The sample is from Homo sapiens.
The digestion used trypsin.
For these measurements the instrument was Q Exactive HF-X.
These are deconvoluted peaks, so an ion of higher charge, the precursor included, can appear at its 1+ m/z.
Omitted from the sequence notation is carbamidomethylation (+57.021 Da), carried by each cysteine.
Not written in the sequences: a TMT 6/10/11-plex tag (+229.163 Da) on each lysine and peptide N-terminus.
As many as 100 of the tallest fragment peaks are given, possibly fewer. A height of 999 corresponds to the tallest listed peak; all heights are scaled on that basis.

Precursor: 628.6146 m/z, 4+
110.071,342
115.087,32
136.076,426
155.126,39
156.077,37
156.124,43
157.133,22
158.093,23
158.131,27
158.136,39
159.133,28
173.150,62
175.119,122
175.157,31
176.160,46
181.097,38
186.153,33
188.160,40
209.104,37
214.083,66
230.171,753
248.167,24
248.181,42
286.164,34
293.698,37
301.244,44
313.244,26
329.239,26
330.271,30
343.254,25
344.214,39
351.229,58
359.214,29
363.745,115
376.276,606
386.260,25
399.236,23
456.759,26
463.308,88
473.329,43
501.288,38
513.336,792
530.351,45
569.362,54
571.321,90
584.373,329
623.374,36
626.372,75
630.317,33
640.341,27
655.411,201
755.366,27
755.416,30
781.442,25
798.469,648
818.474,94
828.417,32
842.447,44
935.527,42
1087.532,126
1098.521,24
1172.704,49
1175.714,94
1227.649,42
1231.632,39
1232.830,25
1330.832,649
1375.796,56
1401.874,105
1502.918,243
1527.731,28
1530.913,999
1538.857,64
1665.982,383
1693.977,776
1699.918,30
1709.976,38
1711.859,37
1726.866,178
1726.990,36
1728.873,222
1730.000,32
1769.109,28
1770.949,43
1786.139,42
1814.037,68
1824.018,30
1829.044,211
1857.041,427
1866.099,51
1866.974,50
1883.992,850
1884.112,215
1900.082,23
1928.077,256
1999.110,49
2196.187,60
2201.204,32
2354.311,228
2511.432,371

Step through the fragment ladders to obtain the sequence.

The precursor at m/z 628.6146 with charge 4+ has a neutral mass of 2510.429 Da.

From the C-terminus, the y series, with water plus one proton (19.018) as its origin:
y1 376.276: +357.258 = K(+229.16)
y2 513.336: +137.060 = H
y3 584.373: +71.037 = A
y4 655.411: +71.038 = A
y5 818.474: +163.063 = Y
Delta (MH+ - last y): 1692.96 = an open gap

The b series is read from the N-terminus and starts from a proton (1.007):
b1 359.214: +358.207 = E with the terminal +229.16
b? 1330.832: +971.618 = an open gap
b? 1401.874: +71.042 = A
b? 1530.913: +129.039 = E
b? 1693.977: +163.064 = Y
b? 1857.041: +163.064 = Y
b? 1928.077: +71.036 = A
b? 1999.110: +71.033 = A
MH+ less water exceeds the last b ion by 494.32, corresponding to a gap that could be H + K(+229.16)

Partial sequence: E[971.618 Da]AEYYAAHK.

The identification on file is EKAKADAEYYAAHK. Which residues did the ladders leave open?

K[TMT6plex]AK[TMT6plex]AD accounts for the 971.618 gap (calc. 971.617).
Its calculated mass is 2510.430 Da, and the precursor gives 2510.429.

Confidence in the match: 99%
What each peak is: 376.276 -> y1 | 513.336 -> y2 | 584.373 -> y3 | 655.411 -> y4 | 818.474 -> y5 | 359.214 -> b1 | 1330.832 -> b6 | 1401.874 -> b7 | 1530.913 -> b8 | 1693.977 -> b9 | 1857.041 -> b10 | 1928.077 -> b11 | 1999.110 -> b12 | 1502.918 -> a8 | 1665.982 -> a9 | 1829.044 -> a10 | 1900.082 -> a11 | 2511.432 -> precursor | 209.104 -> int AH | 110.071 -> Imm-H | 136.076 -> Imm-Y | 230.171 -> cleaved tag